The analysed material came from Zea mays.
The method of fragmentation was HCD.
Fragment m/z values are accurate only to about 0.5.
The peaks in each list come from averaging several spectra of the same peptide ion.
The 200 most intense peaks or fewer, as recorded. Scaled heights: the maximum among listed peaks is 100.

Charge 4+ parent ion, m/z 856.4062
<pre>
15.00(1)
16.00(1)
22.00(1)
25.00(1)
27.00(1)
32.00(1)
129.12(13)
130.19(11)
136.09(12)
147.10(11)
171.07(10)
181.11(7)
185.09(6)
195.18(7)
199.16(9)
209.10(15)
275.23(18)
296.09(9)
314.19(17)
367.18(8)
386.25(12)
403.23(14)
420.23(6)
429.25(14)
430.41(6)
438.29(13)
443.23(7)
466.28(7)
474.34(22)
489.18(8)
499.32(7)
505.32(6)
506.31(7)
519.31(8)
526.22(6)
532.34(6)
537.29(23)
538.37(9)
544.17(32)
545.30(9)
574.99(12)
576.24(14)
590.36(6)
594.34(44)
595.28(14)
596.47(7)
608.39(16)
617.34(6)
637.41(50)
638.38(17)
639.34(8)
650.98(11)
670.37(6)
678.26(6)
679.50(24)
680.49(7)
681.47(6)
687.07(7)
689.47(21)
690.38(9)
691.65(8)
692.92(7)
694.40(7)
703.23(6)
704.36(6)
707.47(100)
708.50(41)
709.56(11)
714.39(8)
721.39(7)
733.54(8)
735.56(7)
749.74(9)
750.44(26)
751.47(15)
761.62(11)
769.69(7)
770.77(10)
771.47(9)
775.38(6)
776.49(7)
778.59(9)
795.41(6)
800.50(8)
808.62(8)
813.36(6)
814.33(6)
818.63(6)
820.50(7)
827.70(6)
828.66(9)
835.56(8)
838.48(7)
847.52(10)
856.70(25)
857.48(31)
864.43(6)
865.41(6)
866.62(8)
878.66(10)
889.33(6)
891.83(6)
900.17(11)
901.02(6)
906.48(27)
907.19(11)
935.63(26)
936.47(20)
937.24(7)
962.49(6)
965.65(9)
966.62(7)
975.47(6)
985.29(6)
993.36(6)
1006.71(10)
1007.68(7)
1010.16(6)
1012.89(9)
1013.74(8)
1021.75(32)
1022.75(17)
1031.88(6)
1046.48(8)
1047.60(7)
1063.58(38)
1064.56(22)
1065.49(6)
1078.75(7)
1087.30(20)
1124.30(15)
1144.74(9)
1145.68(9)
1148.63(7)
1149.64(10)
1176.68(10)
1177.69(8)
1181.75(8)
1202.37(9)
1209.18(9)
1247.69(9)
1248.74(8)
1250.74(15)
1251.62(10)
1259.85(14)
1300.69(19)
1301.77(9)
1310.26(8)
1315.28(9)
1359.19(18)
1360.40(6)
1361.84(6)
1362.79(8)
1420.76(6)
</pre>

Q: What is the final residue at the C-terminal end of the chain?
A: Lysine [K].

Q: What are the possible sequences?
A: AHGTAVGLPTDDDMGNSEVGHNALGAGQIYAQGAK
Est. probability: 0.99

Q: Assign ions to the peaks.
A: 129.12: y1-H2O, 136.09: Y immonium, 147.10: y1, 181.11: a2, 209.10: b2, 275.23: y3, 367.18: b4, 386.25: y4-NH3, 403.23: y4, 420.23: b5-H2O, 438.29: b5, 474.34: y5, 519.31: b6-H2O, 532.34: y11(2+), 537.29: b6, 538.37: b6+i, 594.34: b7, 595.28: b7+i, 637.41: y6, 638.38: y6+i, 689.47: b8-H2O, 690.38: b8-H2O+i, 707.47: b8, 708.50: b8+i, 750.44: y7, 751.47: y7+i, 778.59: y16(2+), 820.50: b17(2+), 878.66: y8, 906.48: y27(3+), 935.63: y9, 936.47: y9+i, 1006.71: y10, 1007.68: y10+i, 1021.75: y21(2+), 1063.58: y11, 1064.56: y11+i, 1087.30: y22(2+), 1124.30: b23(2+), 1144.74: y23(2+), 1176.68: y12, 1177.69: y12+i, 1202.37: y24(2+), 1209.18: b25(2+), 1247.69: y13, 1248.74: y13+i, 1250.74: b13 or y25-H2O(2+), 1259.85: y25(2+), 1310.26: y26(2+), 1361.84: y14, 1420.76: b15-H2O

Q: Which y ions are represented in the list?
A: y1, y3, y4, y5, y6, y7, y8, y9, y10, y11, y12, y13, y14, y16, y21, y22, y23, y24, y25, y26 and y27.

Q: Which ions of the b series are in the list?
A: b2, b4, b5, b6, b7, b8, b17, b23 and b25.

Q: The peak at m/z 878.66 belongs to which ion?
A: That peak, m/z 878.66, is y8: the last 8 residues (QIYAQGAK), charge 1+.